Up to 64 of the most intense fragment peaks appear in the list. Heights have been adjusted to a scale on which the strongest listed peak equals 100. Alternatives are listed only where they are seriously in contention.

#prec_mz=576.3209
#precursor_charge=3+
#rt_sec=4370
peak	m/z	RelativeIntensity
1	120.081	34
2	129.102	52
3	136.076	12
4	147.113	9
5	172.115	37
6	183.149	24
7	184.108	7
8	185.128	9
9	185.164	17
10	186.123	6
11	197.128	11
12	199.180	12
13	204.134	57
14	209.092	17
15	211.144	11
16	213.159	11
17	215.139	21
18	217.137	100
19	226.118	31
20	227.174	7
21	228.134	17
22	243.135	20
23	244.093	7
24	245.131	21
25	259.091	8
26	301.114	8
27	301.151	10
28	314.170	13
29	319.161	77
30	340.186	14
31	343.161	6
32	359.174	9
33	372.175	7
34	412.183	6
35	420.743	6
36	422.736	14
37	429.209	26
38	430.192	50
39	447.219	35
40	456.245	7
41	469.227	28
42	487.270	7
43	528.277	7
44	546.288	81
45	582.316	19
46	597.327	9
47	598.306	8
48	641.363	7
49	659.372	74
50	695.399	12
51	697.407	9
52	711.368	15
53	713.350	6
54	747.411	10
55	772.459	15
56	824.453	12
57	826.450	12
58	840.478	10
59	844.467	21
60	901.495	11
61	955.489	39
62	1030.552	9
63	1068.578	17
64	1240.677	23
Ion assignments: 129.102 (y(1)-H2O), 147.113 (y(1)), 183.149 (internal PI-CO), 185.164 (internal IV-CO), 186.123 (y(2)-H2O), 199.180 (internal II-CO), 204.134 (y(2)), 211.144 (internal PI), 213.159 (internal IV), 215.139 (internal IE-CO), 217.137 (a(2)), 227.174 (internal II), 228.134 (internal LN), 243.135 (internal IE), 244.093 (internal QN[Deamidated]), 245.131 (b(2)), 259.091 (internal EE), 301.114 (internal QN[Deamidated]G), 301.151 (y(3)-H2O), 319.161 (y(3)), 340.186 (internal PIE), 343.161 (internal VQN[Deamidated]), 359.174 (b(3)), 372.175 (internal IEE), 429.209 (y(4)-H2O), 430.192 (y(4)-NH3), 447.219 (y(4)), 456.245 (internal IVQN[Deamidated]), 469.227 (internal PIEE), 487.270 (b(4)), 546.288 (y(5)), 582.316 (internal PIEEI), 659.372 (y(6)), 695.399 (internal PIEEII), 697.407 (b(6)), 772.459 (y(7)), 826.450 (b(7)), 901.495 (y(8)), 955.489 (b(8)), 1068.578 (b(9)), 1240.677 (y(11))
Candidate sequences:
1. MLNKPIEEIIVQN[Deamidated]GK | 99%
Modifications: deamidation on N13
Monoisotopic mass: 1725.9335 Da
Precursor mass error: +4.3 ppm
Matched intensity: 76%
Bonds covered: 12 of 14
From protein: Rab GDP dissociation inhibitor beta (GDI2, P50395)
Species: Homo sapiens
Order not fixed by the main ion series: M1-L2, P5-I6

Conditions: Species of origin: Homo sapiens. Recorded for this sample: material: cultured cells; fraction: HILIC fraction 10. Fragmentation was carried out by HCD.